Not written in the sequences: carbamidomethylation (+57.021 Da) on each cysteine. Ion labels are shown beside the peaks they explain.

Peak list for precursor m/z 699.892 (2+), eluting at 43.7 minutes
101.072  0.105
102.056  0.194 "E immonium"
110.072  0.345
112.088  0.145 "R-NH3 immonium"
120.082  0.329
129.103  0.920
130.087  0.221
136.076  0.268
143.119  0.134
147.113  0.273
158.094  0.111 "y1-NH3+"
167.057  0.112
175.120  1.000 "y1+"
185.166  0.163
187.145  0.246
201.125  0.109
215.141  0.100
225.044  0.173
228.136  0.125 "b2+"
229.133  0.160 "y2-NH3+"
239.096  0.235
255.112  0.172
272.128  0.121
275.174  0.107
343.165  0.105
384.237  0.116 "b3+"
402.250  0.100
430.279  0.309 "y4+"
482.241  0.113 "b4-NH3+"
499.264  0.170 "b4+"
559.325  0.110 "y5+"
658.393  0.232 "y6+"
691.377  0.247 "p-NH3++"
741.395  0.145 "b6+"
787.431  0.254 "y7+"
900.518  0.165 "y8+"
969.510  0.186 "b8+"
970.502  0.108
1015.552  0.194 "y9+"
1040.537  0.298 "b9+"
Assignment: LNRDIEVEAIAR
P(correct): 0.99
Chemical formula: C59H103N19O20
Calculated mass: 1397.7627 Da
Matched intensity: 49%
Cleavages seen: 9 of 11
Organism: Kuenenia stuttgartiensis
Neutral mass: 1397.769 Da
Residues whose order the peaks leave open: L1-N2, I10-A11

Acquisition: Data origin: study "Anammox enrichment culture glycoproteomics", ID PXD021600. The study's record names Candidatus Kuenenia stuttgartensis and Candidatus Brocadia sapporoensis. Digestion of the proteins employed trypsin. Setup: Q Exactive, HCD.